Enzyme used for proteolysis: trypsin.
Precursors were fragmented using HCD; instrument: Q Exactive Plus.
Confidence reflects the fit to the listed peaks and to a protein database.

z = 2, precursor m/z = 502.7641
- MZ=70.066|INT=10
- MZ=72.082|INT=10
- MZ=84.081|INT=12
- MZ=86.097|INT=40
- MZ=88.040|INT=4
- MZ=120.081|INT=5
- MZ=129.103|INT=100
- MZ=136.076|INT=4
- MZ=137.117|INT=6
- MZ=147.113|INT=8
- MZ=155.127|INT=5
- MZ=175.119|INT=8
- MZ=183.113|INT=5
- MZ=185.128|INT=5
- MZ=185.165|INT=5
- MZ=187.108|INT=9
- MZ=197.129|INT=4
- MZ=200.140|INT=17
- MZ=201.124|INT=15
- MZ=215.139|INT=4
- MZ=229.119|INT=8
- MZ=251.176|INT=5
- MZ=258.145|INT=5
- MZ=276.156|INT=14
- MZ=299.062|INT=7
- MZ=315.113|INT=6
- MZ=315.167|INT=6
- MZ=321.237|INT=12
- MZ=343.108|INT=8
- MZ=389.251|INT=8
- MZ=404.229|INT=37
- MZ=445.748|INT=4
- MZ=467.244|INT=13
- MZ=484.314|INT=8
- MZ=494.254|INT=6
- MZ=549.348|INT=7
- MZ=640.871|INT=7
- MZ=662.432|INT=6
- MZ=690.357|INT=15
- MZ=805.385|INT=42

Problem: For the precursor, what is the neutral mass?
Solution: 1003.514 Da, obtained as 2 × (m/z − 1.00728).

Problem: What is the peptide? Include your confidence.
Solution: AKDWDTLR
Match confidence: almost certain, 98%
Also possible: n/a

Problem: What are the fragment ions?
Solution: 84.081 -> immonium K-NH3, 86.097 -> immonium L/I, 88.040 -> immonium D, 175.119 -> y1+, 183.113 -> b2-NH3+, 200.140 -> b2+, 315.167 -> b3+, 389.251 -> y3+, 467.244 -> y7++, 494.254 -> precursor-NH3++, 690.357 -> y5+, 805.385 -> y6+

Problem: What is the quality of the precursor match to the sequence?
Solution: The m/z calculates to 502.7616, so the error is +4.9 ppm.

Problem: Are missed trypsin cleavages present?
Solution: 1 (after K2).

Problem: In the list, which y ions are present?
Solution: y1, y3, y5, y6 and y7.